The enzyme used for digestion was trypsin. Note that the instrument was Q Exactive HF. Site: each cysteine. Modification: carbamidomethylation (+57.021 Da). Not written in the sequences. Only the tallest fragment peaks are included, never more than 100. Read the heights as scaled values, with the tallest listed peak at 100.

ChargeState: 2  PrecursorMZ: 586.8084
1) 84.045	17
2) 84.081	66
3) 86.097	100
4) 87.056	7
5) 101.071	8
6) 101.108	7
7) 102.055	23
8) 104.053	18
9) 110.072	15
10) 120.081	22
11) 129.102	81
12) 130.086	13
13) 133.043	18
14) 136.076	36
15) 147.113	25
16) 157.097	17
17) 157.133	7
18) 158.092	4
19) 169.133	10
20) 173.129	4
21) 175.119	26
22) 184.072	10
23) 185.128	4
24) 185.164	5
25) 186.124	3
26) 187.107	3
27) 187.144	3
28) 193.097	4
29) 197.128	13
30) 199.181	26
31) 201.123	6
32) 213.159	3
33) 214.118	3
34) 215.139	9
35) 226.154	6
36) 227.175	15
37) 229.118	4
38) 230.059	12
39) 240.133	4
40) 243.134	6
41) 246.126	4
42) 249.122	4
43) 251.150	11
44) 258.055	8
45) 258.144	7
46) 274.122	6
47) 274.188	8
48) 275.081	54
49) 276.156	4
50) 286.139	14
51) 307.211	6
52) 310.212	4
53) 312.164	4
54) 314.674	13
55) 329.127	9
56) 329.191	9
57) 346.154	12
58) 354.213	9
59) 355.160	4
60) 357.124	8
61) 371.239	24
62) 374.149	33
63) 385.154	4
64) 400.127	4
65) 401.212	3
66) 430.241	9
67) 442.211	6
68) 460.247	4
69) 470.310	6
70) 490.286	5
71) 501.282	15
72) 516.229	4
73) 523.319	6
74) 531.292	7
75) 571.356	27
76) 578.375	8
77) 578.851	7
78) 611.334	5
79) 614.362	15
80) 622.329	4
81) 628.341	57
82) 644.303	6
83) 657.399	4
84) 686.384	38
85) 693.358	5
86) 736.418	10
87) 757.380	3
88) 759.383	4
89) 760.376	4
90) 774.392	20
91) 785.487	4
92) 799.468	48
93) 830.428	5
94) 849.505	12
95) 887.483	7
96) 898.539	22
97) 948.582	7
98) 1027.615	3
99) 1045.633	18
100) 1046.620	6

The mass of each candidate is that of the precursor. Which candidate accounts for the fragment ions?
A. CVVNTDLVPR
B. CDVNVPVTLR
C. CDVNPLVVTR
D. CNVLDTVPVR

Which one? D, CNVLDTVPVR. The b and y ions that match come to 2 for A, 1 for B, 1 for C and 10 for D.

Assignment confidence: 99%
Fragment matches: 175.119 (y1) | 274.188 (y2) | 371.239 (y3) | 470.310 (y4) | 571.356 (y5) | 686.384 (y6) | 799.468 (y7) | 898.539 (y8) | 275.081 (b2) | 374.149 (b3) | 158.092 (y1-NH3) | 354.213 (y3-NH3) | 258.055 (b2-NH3) | 357.124 (b3-NH3) | 133.043 (a1) | 346.154 (a3) | 86.097 (imm L/I) | 87.056 (imm N)